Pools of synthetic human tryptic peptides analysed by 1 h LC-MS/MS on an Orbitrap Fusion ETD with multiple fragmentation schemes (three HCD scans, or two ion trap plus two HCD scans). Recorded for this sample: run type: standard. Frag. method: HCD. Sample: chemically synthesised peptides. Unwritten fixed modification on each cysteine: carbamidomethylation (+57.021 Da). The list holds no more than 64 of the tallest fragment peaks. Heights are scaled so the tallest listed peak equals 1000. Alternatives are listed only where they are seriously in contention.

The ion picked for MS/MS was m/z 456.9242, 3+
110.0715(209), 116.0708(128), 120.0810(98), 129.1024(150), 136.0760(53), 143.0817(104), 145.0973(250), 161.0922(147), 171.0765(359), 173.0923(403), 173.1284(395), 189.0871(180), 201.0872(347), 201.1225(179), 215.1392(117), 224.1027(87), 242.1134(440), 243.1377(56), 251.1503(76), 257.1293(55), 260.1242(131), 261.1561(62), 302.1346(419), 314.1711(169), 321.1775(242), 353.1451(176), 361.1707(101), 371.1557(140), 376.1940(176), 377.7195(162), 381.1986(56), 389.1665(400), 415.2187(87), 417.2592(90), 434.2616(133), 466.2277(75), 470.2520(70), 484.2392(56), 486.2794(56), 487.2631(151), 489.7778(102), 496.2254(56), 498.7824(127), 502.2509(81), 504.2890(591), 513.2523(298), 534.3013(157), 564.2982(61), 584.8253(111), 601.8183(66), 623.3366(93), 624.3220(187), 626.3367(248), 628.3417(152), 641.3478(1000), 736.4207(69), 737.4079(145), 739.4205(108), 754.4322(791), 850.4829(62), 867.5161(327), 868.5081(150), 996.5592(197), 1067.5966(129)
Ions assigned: 110.07: Imm-H; 129.10: y1-H2O+; 145.10: TA-CO internal; 161.09: ST-CO internal; 171.08: ST-H2O internal; 173.09: TA internal; 173.13: a2+; 189.09: ST internal; 201.09: AE internal; 201.12: b2+; 242.11: STA-H2O internal; 251.15: LH internal; 260.12: STA internal; 261.16: y2+; 302.13: TAE internal; 314.17: AEI internal; 321.18: y5++; 377.72: y6++; 381.20: HSR internal; 389.17: STAE internal; 415.22: TAEI internal; 417.26: y3+; 434.26: y7++; 484.24: b5-H2O+; 486.28: y4-H2O+; 487.26: y4-NH3+; 489.78: y8-H2O++; 498.78: y8++; 502.25: b5+; 504.29: y4+; 534.30: y9++; 584.83: y10++; 623.34: y5-H2O+; 624.32: y5-NH3+; 628.34: y11++; 641.35: y5+; 736.42: y6-H2O+; 737.41: y6-NH3+; 754.43: y6+; 850.48: y7-NH3+; 867.52: y7+; 996.56: y8+; 1067.60: y9+
Peptide: ISTAEILHSRNK (prob. 99%)
Modifications: none | Chemical formula: C58H101N19O19 | Monoisotopic mass: 1367.7521 Da | Intensity explained: 80% | Neutral mass: 1367.751 Da